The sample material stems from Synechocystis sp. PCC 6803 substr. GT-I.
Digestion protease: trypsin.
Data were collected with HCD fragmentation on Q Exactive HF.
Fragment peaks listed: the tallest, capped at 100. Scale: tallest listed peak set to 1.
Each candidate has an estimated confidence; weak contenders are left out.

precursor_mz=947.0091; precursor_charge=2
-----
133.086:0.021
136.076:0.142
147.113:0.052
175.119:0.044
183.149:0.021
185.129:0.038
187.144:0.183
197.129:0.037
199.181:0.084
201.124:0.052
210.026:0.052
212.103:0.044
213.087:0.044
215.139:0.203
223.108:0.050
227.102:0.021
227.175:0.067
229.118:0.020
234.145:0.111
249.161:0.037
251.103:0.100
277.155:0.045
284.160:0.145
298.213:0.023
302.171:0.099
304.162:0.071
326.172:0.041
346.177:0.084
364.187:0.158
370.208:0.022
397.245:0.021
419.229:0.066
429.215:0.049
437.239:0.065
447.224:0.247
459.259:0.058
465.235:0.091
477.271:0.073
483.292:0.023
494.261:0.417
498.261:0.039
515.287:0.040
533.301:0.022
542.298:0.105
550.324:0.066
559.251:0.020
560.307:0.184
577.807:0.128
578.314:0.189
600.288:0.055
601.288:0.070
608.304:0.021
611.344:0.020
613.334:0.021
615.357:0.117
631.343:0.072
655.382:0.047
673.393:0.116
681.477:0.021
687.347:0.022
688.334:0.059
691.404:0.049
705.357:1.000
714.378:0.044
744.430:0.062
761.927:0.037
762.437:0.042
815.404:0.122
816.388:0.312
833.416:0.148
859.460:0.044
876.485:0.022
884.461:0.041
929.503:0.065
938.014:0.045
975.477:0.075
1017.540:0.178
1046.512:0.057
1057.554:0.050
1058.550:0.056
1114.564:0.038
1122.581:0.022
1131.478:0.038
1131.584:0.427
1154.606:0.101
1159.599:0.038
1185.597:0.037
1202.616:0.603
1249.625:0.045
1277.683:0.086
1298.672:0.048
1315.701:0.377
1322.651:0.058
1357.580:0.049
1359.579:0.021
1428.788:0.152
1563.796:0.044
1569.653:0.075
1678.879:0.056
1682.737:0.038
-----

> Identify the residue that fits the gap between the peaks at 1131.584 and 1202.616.
A gap of 71.032 fits alanine (A), residue mass 71.037.

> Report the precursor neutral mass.
Applying (m/z − 1.00728) × 2 yields 1892.004 Da.

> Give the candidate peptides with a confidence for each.
TLSYLLANAIQPNPYSK
Match probability: 99%

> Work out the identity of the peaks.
{"705.36": "y6", "1202.62": "y11", "1131.58": "y10", "494.26": "y4", "1315.70": "y12", "816.39": "y7-17", "447.22": "b4-18", "215.14": "b2", "578.31": "b5", "560.31": "b5-18", "187.14": "a2", "1017.54": "y9", "364.19": "internal LSY", "1428.79": "y13", "833.42": "y7", "284.16": "b3-18", "136.08": "imm(Y)", "815.40": "y7-18", "673.39": "b6-18", "234.15": "y2", "251.10": "internal SY", "302.17": "b3", "465.24": "b4", "199.18": "internal LL-28", "346.18": "internal LSY-18", "477.27": "internal LSYL", "227.18": "internal LL", "550.32": "a5", "929.50": "b9-18", "437.24": "a4", "744.43": "b7-18", "688.33": "y6-17", "1678.88": "y15", "147.11": "y1", "201.12": "internal LS", "223.11": "internal SY-28", "691.40": "b6", "1298.67": "y12-17", "277.16": "internal YL", "859.46": "b8-17", "212.10": "internal PN", "762.44": "b7", "185.13": "internal LA", "197.13": "b2-18", "1185.60": "y11-17", "249.16": "internal YL-28", "298.21": "internal LLA", "370.21": "internal LANA", "687.35": "y6-18", "876.49": "b8", "608.30": "y5", "559.25": "internal PNPYS"}

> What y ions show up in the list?
y1, y2, y4, y5, y6, y7, y9, y10, y11, y12, y13 and y15.

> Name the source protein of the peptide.
Slr1597 protein (slr1597, P72976), residues 65 to 81.